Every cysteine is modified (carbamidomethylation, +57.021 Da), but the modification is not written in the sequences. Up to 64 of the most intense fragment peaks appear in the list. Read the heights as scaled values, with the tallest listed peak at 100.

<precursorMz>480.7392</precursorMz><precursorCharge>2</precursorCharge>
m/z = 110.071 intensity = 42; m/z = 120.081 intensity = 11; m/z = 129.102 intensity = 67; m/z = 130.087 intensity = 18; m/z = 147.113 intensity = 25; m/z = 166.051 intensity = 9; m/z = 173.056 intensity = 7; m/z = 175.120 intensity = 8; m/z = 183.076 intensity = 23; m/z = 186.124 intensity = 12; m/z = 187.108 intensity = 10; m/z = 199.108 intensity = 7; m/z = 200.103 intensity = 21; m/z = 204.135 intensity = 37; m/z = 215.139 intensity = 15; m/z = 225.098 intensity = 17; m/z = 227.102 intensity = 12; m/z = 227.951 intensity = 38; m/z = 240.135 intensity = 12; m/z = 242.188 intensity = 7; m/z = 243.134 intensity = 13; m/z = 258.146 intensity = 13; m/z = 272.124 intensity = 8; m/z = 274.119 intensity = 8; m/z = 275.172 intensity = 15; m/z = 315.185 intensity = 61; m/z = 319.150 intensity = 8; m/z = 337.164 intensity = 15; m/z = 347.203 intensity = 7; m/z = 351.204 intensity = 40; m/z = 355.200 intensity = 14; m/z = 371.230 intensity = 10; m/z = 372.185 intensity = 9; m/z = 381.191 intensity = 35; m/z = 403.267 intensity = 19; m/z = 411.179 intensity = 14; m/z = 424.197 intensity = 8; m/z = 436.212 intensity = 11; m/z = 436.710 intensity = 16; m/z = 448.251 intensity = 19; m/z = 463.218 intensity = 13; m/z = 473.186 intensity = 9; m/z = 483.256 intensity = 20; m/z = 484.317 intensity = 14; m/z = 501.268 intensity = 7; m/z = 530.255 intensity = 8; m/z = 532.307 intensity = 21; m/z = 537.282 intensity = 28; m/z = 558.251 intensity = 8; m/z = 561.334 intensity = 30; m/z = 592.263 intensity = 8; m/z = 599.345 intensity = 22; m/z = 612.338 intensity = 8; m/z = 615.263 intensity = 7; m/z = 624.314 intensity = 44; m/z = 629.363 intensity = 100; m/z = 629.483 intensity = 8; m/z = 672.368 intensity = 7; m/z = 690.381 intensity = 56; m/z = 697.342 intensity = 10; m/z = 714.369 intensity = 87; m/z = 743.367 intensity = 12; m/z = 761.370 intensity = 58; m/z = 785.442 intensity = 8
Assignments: 147.113 (y1 +K), 204.135 (y2 +G), 351.204 (y3 +F), 537.282 (y4 +W), 624.314 (y5 +S), 761.370 (y6 +H), 381.191 (y6^2), 200.103 (b2 +AQ), 337.164 (b3 +H), 424.197 (b4 +S), 129.102 (y1-H2O), 130.087 (y1-NH3), 186.124 (y2-H2O), 187.108 (y2-NH3), 743.367 (y6-H2O), 372.185 (y6-H2O^2), 436.212 (y7-H2O^2), 436.710 (y7-NH3^2), 183.076 (b2-NH3), 319.150 (b3-H2O), 592.263 (b5-H2O), 411.179 (internal HSW), 110.071 (H immonium), 120.081 (F immonium)
Suggested sequence: AQHSWFGK - 0.99
Modified residues: none | Formula: C45H61N13O11 | Precursor error: +2.6 ppm | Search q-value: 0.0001 | Observed mass: 959.464 Da | Order not fixed by the main ion series: A1-Q2
Likely interfering peptide: KLELDDVPEKQK/3 at m/z 481.27, with 242.188 (b2), 275.172 (y2), 371.230 (b3), 403.267 (y3), 484.317 (b4), 532.307 (y4), 599.345 (b5), 629.363 (y5), 714.369 (b6)

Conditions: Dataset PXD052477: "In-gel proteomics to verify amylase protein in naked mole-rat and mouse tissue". The study covers Mus musculus and Heterocephalus glaber. Sample details: extract: in-gel tryptic digest. enzyme=trypsin. Data were collected with HCD fragmentation on Orbitrap Exploris 480.